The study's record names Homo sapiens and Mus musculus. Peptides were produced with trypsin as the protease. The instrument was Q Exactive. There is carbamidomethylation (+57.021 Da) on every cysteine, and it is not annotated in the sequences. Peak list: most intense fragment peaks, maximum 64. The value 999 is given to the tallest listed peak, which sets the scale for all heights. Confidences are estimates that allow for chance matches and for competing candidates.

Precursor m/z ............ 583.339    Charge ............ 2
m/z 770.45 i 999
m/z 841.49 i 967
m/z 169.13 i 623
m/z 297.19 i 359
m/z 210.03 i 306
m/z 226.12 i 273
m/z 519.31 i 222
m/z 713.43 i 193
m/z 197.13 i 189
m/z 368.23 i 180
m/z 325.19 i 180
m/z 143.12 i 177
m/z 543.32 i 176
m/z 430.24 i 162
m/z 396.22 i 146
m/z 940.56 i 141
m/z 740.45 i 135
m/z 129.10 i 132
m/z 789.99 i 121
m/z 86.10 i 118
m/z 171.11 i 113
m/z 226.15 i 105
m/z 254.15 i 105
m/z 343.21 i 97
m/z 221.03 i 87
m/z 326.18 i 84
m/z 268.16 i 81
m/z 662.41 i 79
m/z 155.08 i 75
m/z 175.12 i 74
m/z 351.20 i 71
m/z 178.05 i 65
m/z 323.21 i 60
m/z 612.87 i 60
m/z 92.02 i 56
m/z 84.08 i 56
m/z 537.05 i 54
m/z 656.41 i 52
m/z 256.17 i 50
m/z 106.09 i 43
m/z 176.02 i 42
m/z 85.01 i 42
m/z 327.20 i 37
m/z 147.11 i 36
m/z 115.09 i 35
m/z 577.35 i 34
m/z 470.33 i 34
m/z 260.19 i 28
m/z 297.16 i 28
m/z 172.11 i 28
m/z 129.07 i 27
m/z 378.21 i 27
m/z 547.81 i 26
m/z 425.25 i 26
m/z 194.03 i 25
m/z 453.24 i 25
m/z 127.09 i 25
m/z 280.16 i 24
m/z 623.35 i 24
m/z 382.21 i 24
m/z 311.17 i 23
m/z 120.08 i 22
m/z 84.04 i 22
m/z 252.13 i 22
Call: AGPVAGGLLSPAR (prob. 0.99)
Elemental formula: C51H88N16O15 | Share of listed intensity explained: 75% | Bonds covered: 11 of 12 | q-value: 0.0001 | Protein's organism: Homo sapiens | Observed mass: 1164.663 Da | Residues the ladder does not order: P11-A12
Fragment assignments:
m/z 770.45 i 999 label y8
m/z 841.49 i 967 label y9
m/z 169.13 i 623 label int PV-28
m/z 297.19 i 359 label a4
m/z 210.03 i 306 label ?
m/z 226.12 i 273 label b3
m/z 519.31 i 222 label y11^2
m/z 713.43 i 193 label y7
m/z 197.13 i 189 label int PV
m/z 368.23 i 180 label a5
m/z 325.19 i 180 label b4
m/z 143.12 i 177 label int VA-28
m/z 543.32 i 176 label y5
m/z 430.24 i 162 label y4
m/z 396.22 i 146 label b5
m/z 940.56 i 141 label y10
m/z 740.45 i 135 label ?
m/z 129.10 i 132 label ?
m/z 789.99 i 121 label ?
m/z 86.10 i 118 label L/I immonium
m/z 171.11 i 113 label int VA
m/z 226.15 i 105 label ?
m/z 254.15 i 105 label int GPV
m/z 343.21 i 97 label y3
m/z 221.03 i 87 label ?
m/z 326.18 i 84 label y3-17
m/z 268.16 i 81 label int PVA
m/z 662.41 i 79 label ?
m/z 155.08 i 75 label int GP
m/z 175.12 i 74 label y1
m/z 351.20 i 71 label ?
m/z 178.05 i 65 label ?
m/z 323.21 i 60 label ?
m/z 612.87 i 60 label ?
m/z 92.02 i 56 label ?
m/z 84.08 i 56 label ?
m/z 537.05 i 54 label ?
m/z 656.41 i 52 label y6
m/z 256.17 i 50 label ?
m/z 106.09 i 43 label ?
m/z 176.02 i 42 label ?
m/z 85.01 i 42 label ?
m/z 327.20 i 37 label ?
m/z 147.11 i 36 label ?
m/z 115.09 i 35 label ?
m/z 577.35 i 34 label ?
m/z 470.33 i 34 label ?
m/z 260.19 i 28 label ?
m/z 297.16 i 28 label ?
m/z 172.11 i 28 label ?
m/z 129.07 i 27 label b2
m/z 378.21 i 27 label b5-18
m/z 547.81 i 26 label y12^2
m/z 425.25 i 26 label a6
m/z 194.03 i 25 label ?
m/z 453.24 i 25 label b6
m/z 127.09 i 25 label int GP-28
m/z 280.16 i 24 label ?
m/z 623.35 i 24 label b8
m/z 382.21 i 24 label int PVAGG
m/z 311.17 i 23 label ?
m/z 120.08 i 22 label ?
m/z 84.04 i 22 label ?
m/z 252.13 i 22 label ?